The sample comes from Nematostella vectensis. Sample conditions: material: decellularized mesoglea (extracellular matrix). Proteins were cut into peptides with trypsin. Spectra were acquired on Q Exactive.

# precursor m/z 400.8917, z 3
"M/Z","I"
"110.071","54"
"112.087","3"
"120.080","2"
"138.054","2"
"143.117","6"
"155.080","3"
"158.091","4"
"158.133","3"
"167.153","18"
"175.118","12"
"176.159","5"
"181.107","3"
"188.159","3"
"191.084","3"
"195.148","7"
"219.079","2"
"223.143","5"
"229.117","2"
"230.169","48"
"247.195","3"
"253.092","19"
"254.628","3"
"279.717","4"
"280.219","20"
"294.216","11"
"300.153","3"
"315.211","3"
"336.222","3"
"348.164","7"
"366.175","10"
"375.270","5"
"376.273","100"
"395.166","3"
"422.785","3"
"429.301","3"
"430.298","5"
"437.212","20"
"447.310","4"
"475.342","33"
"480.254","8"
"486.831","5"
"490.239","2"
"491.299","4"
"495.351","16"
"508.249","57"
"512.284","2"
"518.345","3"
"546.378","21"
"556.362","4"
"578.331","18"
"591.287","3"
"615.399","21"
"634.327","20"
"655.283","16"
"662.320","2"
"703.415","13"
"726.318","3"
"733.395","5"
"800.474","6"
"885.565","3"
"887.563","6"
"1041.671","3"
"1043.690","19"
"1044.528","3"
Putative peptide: HDLAAM(ox)AVK(tmt)
P(correct): 0.99
Runners-up: -
Calculated monoisotopic mass: 1199.6535 Da
Mass error: -0.2 ppm
Cleavages seen: 7 of 8
Taxon: Nematostella vectensis
Identified fragments: y1 (376.27), b5 (508.25), immonium H (110.07), tag ion (230.17), y2 (475.34), y3 (546.38), b4 (437.21), b2 (253.09), b6 (655.28), b3 (366.18), a5 (480.25), b3-H2O (348.16), int(AM(ox)-CO) (191.08), b6-CH4SO (591.29), b5²⁺ (254.63), b7 (726.32), int(DLA) (300.15), b7-CH4SO (662.32), b5-H2O (490.24), int(DL) (229.12), int(AM(ox)) (219.08)